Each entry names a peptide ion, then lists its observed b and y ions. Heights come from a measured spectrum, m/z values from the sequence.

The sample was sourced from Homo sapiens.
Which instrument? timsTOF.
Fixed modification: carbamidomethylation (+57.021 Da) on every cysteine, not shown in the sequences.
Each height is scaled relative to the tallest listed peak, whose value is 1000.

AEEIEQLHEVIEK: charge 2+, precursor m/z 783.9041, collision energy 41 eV
700.315 ... 1000 = b6
330.130 ... 631 = b3
754.409 ... 518 = y6
813.399 ... 412 = b7
995.552 ... 228 = y8
1124.595 ... 211 = y9
617.350 ... 184 = y5
867.493 ... 175 = y7

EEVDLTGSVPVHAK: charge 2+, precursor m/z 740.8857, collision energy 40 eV
794.452 ... 1000 = y8
551.330 ... 925 = y5
895.500 ... 813 = y9
473.188 ... 443 = b4
355.209 ... 408 = y3
454.277 ... 336 = y4
650.398 ... 336 = y6
259.092 ... 264 = b2
737.430 ... 256 = y7
744.341 ... 253 = b7
1123.611 ... 247 = y11
1008.584 ... 236 = y10
358.161 ... 221 = b3
831.373 ... 218 = b8
586.272 ... 204 = b5
1334.659 ... 175 = b13
687.320 ... 161 = b6
930.441 ... 158 = b9
1222.679 ... 135 = y12

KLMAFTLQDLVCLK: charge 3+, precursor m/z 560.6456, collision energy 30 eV
692.380 ... 1000 = b6
875.466 ... 926 = y7
747.407 ... 838 = y6
1048.550 ... 662 = b9
632.380 ... 323 = y5

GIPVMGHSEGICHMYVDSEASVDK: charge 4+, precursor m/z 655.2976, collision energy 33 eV
519.277 ... 1000 = y5
622.279 ... 760 = y11^2
1032.443 ... 544 = y18^2
448.240 ... 497 = y4
1126.474 ... 456 = y20^2
690.809 ... 433 = y12^2
262.140 ... 351 = y2
850.379 ... 339 = y8
735.352 ... 322 = y7
949.447 ... 234 = y9
1112.511 ... 216 = y10
1060.954 ... 181 = y19^2
1243.551 ... 146 = y11
648.320 ... 140 = y6

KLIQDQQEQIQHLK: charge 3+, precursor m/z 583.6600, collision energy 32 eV
638.398 ... 1000 = y5
633.826 ... 616 = y10^2
598.356 ... 494 = b5
397.256 ... 488 = y3
512.283 ... 397 = y8^2
726.414 ... 384 = b6
895.500 ... 363 = y7
754.397 ... 347 = y12^2
525.314 ... 334 = y4
854.473 ... 297 = b7
766.457 ... 294 = y6
448.253 ... 291 = y7^2
697.855 ... 281 = y11^2
355.270 ... 278 = b3
483.329 ... 250 = b4
983.516 ... 250 = b8
810.939 ... 247 = y13^2
801.934 ... 244 = b13^2
745.392 ... 241 = b12^2
1023.558 ... 228 = y8
260.197 ... 209 = y2
492.261 ... 197 = b8^2
383.732 ... 194 = y6^2
242.186 ... 162 = b2
1352.717 ... 122 = b11
1111.574 ... 72 = b9
1151.617 ... 62 = y9

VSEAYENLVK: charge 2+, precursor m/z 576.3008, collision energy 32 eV
836.451 ... 1000 = y7
765.414 ... 910 = y6
246.181 ... 719 = y2
965.494 ... 673 = y8
1052.526 ... 598 = y9
473.308 ... 513 = y4
602.351 ... 502 = y5
316.150 ... 462 = b3
359.265 ... 447 = y3
187.108 ... 407 = b2
679.293 ... 397 = b6
387.187 ... 271 = b4
906.420 ... 271 = b8

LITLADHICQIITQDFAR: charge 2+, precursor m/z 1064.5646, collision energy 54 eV
1278.688 ... 1000 = b11
393.224 ... 959 = y3
850.442 ... 863 = y7
737.358 ... 808 = y6
877.514 ... 644 = b8
636.310 ... 603 = y5
1165.603 ... 438 = b10
1364.699 ... 260 = y11

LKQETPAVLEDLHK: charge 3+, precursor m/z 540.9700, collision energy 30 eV
511.287 ... 1000 = y9^2
462.761 ... 878 = y8^2
490.792 ... 870 = b9^2
768.425 ... 588 = b7
555.314 ... 557 = b10^2
512.283 ... 550 = y4
754.409 ... 519 = y6
853.478 ... 458 = y7
427.243 ... 443 = y7^2
641.325 ... 412 = y5
284.172 ... 344 = y2
600.335 ... 321 = b5
499.287 ... 305 = b4
924.515 ... 283 = y8
867.493 ... 260 = b8